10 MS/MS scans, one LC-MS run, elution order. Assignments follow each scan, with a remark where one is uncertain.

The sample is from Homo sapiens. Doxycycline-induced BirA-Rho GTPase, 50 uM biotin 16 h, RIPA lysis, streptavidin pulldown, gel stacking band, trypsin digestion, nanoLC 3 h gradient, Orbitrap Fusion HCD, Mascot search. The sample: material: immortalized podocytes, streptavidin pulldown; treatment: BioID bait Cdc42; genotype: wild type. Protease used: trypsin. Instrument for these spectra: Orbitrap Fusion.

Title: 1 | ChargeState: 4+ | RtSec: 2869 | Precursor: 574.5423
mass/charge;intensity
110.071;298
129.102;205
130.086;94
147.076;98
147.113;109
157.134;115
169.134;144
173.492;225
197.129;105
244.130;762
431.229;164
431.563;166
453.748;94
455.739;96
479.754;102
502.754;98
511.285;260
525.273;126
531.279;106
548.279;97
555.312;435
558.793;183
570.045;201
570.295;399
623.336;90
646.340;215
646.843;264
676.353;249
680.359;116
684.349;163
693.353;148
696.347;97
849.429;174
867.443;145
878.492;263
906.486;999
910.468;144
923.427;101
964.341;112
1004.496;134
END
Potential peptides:
1) EQDQRPLHPVANPHAEIS(+27.99)TK [unlikely]
2) EQDQRPLHPVANPHAEIST(+27.99)K [unlikely]
Fragment ions for the first candidate: 110.071 (imm. H); 129.102 (y1-H2O); 130.086 (y1-NH3); 147.113 (y1); 431.229 (y12 3+); 431.563 (y12 3+ 13C); 455.739 (y8 2+); 502.754 (b8 2+); 548.279 (y10 2+); 570.045 (p-H2O 4+); 570.295 (p-NH3 4+); 646.340 (y12 2+); 646.843 (y12 2+ 13C); 676.353 (y6); 684.349 (b12-H2O 2+); 693.353 (b12 2+); 849.429 (b7-H2O); 867.443 (b7); 910.468 (y8); 1004.496 (b8)

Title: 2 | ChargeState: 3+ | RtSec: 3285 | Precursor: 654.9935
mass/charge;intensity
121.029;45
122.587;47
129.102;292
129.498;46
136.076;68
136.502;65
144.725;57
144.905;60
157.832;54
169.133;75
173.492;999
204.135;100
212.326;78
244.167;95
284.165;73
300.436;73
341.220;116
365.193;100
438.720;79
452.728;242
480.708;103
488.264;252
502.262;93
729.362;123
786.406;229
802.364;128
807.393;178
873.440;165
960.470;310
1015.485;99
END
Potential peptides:
1) KFSK(+58.01)EEPVSSGPEEAVGK [unlikely]
Fragment ions: 129.102 (y1-H2O); 204.135 (y2); 284.165 (int. PVS); 365.193 (y7 2+); 452.728 (b7 2+); 502.262 (b8 2+); 786.406 (y8); 807.393 (b6); 873.440 (y9); 960.470 (y10)

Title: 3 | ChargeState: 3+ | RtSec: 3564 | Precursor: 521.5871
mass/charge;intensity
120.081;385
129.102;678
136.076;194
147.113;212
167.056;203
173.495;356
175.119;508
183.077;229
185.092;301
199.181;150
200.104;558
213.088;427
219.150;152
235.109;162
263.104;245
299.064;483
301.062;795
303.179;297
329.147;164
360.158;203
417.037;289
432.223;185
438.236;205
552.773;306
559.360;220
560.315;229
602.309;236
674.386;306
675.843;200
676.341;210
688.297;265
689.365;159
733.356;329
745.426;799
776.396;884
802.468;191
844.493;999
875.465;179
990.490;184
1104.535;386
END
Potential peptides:
1) PDFVNDVSEKEQR [confident]
Precursor mass error: +1.4 ppm
Bond coverage: 12 of 12
Fragment ions: 120.081 (imm. F); 175.119 (y1); 185.092 (a2); 213.088 (b2); 235.109 (int. DF-CO); 263.104 (int. DF); 303.179 (y2); 329.147 (int. VND); 360.158 (b3); 432.223 (y3); 438.236 (y7 2+); 552.773 (y9 2+); 560.315 (y4); 602.309 (y10 2+); 675.843 (y11 2+); 676.341 (y11 2+ 13C); 688.297 (b6); 689.365 (y5); 733.356 (y12 2+); 776.396 (y6); 875.465 (y7); 990.490 (y8); 1104.535 (y9)

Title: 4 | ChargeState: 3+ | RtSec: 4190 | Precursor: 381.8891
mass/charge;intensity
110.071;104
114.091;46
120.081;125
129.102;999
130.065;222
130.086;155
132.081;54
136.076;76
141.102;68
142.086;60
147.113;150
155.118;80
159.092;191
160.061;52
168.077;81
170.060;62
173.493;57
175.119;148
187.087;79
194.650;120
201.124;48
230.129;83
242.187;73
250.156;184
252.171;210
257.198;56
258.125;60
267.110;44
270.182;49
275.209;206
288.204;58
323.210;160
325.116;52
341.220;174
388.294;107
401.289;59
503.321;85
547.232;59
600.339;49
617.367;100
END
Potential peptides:
1) (+27.99)-LKAWNDIKK [probable]
Precursor mass error: +0.6 ppm
Bond coverage: 8 of 8
Fragment ions: 114.091 (a1); 129.102 (y1-H2O); 130.086 (y1-NH3); 142.086 (b1); 147.113 (y1); 159.092 (imm. W); 194.650 (y3 2+); 242.187 (a2); 252.171 (b2-H2O); 257.198 (y2-H2O); 270.182 (b2); 275.209 (y2); 323.210 (b3-H2O); 341.220 (b3); 388.294 (y3); 503.321 (y4); 600.339 (y5-NH3); 617.367 (y5)

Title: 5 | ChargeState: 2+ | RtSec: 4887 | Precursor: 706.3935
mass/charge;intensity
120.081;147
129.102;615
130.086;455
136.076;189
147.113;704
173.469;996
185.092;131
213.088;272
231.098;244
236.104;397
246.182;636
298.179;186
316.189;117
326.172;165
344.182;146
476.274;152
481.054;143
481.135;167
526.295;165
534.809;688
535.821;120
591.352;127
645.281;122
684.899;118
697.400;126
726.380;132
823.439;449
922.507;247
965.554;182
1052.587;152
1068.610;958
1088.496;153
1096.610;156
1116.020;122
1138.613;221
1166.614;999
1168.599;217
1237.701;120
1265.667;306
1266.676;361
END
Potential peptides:
1) (+27.99)-TTLPERPLTEVK [likely]
2) T(+27.99)TLPERPLTEVK [unlikely]
3) TT(+27.99)LPERPLTEVK [unlikely]
Fragment ions for the first candidate: 129.102 (y1-H2O); 130.086 (y1-NH3); 147.113 (y1); 213.088 (b2-H2O); 231.098 (b2); 246.182 (y2); 316.189 (a3); 326.172 (b3-H2O); 344.182 (b3); 476.274 (y4); 526.295 (y9-NH3 2+); 534.809 (y9 2+); 591.352 (y10 2+); 697.400 (p-H2O 2+); 726.380 (b6); 823.439 (b7); 1068.610 (y9); 1138.613 (a10); 1166.614 (b10); 1265.667 (b11); 1266.676 (b11 13C)

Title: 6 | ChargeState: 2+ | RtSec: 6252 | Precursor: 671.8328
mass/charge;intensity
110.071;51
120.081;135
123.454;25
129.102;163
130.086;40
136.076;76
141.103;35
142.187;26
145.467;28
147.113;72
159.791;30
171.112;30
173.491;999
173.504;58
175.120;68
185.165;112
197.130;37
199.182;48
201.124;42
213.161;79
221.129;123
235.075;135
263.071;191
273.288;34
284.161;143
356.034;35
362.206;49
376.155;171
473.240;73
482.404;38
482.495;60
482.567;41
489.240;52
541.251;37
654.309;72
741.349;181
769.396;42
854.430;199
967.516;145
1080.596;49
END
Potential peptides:
1) TC(+58.01)LLISYT(+27.99)TNK [likely]
Fragment ions: 129.102 (y1-H2O); 130.086 (y1-NH3); 136.076 (imm. Y); 147.113 (y1); 235.075 (a2); 263.071 (b2); 362.206 (y3); 376.155 (b3); 473.240 (y4-H2O); 489.240 (b4); 654.309 (y5); 741.349 (y6); 854.430 (y7); 967.516 (y8); 1080.596 (y9)

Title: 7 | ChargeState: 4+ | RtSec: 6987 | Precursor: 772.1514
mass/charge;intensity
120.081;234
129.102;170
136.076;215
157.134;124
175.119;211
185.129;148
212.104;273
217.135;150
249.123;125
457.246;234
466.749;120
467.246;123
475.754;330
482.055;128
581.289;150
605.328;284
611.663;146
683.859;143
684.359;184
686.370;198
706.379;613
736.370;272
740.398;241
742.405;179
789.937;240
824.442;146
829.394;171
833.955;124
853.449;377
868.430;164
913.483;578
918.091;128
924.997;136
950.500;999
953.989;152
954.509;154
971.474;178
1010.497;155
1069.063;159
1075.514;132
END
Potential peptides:
1) AIIEK(+58.01)EYQPHVIVSTTGPNPFTTLTDR [unlikely]
Fragment ions: 120.081 (imm. F); 136.076 (imm. Y); 157.134 (a2); 175.119 (y1); 185.129 (b2); 212.104 (int. PN); 249.123 (int. FT); 466.749 (y8-H2O 2+); 467.246 (y8-NH3 2+); 475.754 (y8 2+); 605.328 (y5); 683.859 (b11 2+); 684.359 (b11 2+ 13C); 706.379 (y6); 740.398 (b12 2+); 742.405 (b6); 789.937 (b13 2+); 824.442 (b14-H2O 2+); 853.449 (y7); 950.500 (y8); 954.509 (b17-NH3 2+)

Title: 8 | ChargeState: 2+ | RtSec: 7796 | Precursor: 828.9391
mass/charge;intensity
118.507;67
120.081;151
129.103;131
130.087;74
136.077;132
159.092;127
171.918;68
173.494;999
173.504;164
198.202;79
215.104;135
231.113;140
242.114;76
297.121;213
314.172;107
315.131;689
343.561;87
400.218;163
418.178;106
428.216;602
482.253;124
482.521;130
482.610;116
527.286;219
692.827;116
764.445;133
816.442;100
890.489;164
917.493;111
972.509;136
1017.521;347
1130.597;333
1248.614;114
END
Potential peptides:
1) (+27.99)-TANLVISNWNQQIK [possible]
Fragment ions: 129.103 (y1-H2O); 130.087 (y1-NH3); 159.092 (imm. W); 297.121 (b3-H2O); 315.131 (b3); 400.218 (a4); 428.216 (b4); 527.286 (b5); 816.442 (y6); 1017.521 (y8); 1130.597 (y9)

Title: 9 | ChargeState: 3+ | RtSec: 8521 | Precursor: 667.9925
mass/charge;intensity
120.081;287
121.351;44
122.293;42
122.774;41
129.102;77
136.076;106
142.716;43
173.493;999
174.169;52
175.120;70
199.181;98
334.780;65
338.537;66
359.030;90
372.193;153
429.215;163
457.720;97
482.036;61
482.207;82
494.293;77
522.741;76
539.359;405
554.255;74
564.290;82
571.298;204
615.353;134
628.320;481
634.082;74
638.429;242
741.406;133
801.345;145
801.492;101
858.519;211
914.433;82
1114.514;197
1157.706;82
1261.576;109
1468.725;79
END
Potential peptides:
1) (+27.99)-ERTAADELEAFLGGGAPGGR [unlikely]
2) ERT(+27.99)AADELEAFLGGGAPGGR [unlikely]
Fragment ions for the first candidate: 120.081 (imm. F); 175.120 (y1); 457.720 (b8 2+); 571.298 (y7); 628.320 (y8); 741.406 (y9); 801.345 (b7); 914.433 (b8); 1114.514 (b10); 1261.576 (b11)

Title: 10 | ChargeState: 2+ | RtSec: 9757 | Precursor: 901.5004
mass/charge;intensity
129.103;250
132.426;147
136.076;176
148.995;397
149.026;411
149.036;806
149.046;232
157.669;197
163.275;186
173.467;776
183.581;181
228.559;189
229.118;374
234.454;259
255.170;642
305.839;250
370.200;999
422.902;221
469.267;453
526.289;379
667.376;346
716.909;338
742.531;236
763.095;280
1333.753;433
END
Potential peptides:
1) (+27.99)-ILDVGFEEELKQIIK [possible]
Fragment ions: 129.103 (y1-H2O); 229.118 (int. LD); 255.170 (b2); 370.200 (b3); 469.267 (b4); 526.289 (b5); 667.376 (y11 2+); 716.909 (y12 2+); 742.531 (y6); 1333.753 (y11)